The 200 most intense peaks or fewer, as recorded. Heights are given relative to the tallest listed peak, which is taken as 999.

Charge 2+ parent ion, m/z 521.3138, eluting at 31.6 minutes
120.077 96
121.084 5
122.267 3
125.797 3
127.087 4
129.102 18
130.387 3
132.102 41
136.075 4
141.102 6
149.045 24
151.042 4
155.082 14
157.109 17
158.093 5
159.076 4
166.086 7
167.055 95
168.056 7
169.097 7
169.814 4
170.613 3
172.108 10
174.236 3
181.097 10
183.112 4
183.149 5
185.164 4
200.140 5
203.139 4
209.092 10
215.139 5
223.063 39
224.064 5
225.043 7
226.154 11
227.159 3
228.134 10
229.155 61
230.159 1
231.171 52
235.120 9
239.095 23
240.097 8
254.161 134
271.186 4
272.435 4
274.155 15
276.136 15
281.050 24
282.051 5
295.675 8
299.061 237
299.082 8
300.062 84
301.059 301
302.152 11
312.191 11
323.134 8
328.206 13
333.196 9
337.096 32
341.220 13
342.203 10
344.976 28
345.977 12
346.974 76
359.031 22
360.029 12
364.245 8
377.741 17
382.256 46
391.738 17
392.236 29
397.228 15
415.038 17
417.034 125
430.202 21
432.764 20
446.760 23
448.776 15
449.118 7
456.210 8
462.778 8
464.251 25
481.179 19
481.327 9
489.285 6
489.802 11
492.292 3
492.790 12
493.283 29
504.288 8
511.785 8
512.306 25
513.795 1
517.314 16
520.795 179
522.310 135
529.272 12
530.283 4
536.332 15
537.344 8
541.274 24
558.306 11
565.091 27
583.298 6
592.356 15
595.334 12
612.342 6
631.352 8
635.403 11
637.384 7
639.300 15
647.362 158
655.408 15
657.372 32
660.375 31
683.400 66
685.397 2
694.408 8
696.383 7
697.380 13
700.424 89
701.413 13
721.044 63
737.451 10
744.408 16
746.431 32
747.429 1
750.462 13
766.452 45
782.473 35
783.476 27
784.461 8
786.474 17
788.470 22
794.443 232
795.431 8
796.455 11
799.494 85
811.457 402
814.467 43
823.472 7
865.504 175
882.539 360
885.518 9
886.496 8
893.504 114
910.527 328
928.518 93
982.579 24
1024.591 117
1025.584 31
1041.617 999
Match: RPKPGFQVL, 0.99
Mods: none
Formula: C49H80N14O11
Calculated mass: 1040.6131 Da
Intensity explained: 36%
Bond coverage: 7 of 8
Neutral mass: 1040.613 Da
Stretches of unproven order: P4-G5
Annotated peaks: y1 132.102, y2 231.171, b2 254.161, internal PGF 302.152, b6-H2O++ 333.196, y3-H2O 341.220, b6++ 342.203, b3-H2O 364.245, b3 382.256, b7-H2O++ 397.228, b8-H2O++ 446.760, precursor-H2O++ 512.306, b5 536.332, a6 655.408, y6 660.375, b6 683.400, y7 788.470, b7 811.457, y8 885.518, b8-NH3 893.504, b8 910.527, precursor 1041.617

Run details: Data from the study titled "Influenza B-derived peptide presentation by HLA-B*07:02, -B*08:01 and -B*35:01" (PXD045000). The sample was sourced from Homo sapiens. Digestion enzyme: none used. Acquisition was done on Q Exactive.